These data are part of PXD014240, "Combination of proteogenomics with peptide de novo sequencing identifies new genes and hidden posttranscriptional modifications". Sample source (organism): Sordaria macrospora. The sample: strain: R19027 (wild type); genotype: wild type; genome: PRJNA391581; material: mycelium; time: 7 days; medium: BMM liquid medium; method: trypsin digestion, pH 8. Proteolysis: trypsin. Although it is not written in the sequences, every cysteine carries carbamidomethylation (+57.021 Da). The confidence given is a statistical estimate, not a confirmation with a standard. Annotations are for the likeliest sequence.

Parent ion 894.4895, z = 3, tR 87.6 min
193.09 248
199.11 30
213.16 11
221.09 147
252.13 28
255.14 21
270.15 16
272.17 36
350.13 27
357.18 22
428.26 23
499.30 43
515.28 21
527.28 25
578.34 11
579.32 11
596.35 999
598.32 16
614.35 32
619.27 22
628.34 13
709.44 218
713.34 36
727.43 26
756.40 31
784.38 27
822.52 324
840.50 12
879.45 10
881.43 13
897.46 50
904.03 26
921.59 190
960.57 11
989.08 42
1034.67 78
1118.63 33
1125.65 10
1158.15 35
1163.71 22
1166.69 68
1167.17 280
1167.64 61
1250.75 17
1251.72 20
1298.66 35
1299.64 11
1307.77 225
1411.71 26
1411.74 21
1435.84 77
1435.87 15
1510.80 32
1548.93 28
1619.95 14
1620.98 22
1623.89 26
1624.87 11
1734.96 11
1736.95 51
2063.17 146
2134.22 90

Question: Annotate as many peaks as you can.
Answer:
272.17	y2
428.26	y4
499.30	y5
596.35	y6
709.44	y7
822.52	y8
921.59	y9
1034.67	y10
1163.71	y11
1250.75	y12
1307.77	y13
1435.87	y14
1548.93	y15
1619.95	y16
2063.17	y21
2134.22	y22
221.09	b2
350.13	b3
619.27	b6
255.14	y2-NH3
579.32	y6-NH3
1158.15	y24-NH3++
199.11	PT internal
213.16	IV internal
252.13	PTA-H2O internal
270.15	PTA internal
357.18	PTAS internal
527.28	PTASGL internal

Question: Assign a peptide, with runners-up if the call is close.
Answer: GYEPTASGLADALKGSEIVLIPAGVPR
ID confidence: 99%